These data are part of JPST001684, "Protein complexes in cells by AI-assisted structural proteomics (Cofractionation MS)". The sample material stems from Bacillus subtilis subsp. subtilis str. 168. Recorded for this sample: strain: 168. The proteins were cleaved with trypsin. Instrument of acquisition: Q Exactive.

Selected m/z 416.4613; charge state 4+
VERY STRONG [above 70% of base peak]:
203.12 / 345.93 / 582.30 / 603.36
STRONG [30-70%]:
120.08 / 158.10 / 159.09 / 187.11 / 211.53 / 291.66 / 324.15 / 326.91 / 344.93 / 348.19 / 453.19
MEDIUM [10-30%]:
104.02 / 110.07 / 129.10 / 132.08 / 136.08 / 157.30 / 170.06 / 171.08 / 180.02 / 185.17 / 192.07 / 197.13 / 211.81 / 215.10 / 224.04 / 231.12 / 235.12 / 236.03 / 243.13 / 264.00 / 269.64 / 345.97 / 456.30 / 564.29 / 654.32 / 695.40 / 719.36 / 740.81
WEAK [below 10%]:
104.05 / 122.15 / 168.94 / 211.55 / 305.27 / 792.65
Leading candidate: WHELSTDVLPHGGSK, fairly confident, 90%
Modifications: none | Formula: C74H111N21O23 | Monoisotopic mass: 1661.8162 Da | Precursor error: -0.0 ppm | Explained intensity: 27% | Bonds covered: 6 of 14 | Protein: Putative phosphatase YkrA (ykrA, Q45494) | Measured neutral mass: 1661.816 Da | Order not fixed by the main ion series: W1-H2, L4-V8, G12-K15
Peak assignments:
imm. H 110.07
y1-18 129.10
imm. W 159.09
y5^2 243.13
y6^2 291.66
b2 324.15
y4 348.19
b3 453.19
y6-18 564.29
y6 582.30
y7 695.40